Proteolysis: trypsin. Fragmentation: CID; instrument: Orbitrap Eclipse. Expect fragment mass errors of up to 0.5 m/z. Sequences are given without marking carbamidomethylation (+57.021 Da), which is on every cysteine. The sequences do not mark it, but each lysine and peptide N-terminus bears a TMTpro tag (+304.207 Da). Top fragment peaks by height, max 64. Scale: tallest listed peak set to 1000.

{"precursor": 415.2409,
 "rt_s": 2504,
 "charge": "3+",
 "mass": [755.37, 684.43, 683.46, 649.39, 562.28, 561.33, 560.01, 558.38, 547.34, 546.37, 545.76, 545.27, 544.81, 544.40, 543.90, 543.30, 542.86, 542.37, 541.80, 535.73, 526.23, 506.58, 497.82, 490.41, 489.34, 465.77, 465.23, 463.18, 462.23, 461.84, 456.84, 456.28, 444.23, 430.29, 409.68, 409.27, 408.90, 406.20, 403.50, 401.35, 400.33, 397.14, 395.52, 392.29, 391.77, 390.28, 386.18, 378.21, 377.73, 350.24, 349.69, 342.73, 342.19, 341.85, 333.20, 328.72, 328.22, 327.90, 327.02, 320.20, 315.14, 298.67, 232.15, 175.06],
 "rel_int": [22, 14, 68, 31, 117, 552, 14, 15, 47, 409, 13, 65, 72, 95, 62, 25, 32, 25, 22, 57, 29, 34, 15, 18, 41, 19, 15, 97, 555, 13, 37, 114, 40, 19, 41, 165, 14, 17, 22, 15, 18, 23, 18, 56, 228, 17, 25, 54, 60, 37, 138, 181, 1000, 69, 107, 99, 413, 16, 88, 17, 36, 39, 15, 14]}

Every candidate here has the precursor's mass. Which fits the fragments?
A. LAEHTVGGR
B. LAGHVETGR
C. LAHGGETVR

Answer: B

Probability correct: 99%
Fragment matches:
315.14,y3-H2O
333.20,y3
342.19,b4²⁺
349.69,y6²⁺
378.21,y7²⁺
391.77,b5²⁺
409.27,precursor-H2O³⁺
444.23,y4-H2O
456.28,b6²⁺
462.23,y4
463.18,y4 13C
489.34,b2
490.41,b2 13C
546.37,b3
547.34,b3 13C
561.33,y5
562.28,y5 13C
683.46,b4
684.43,b4 13C
755.37,y7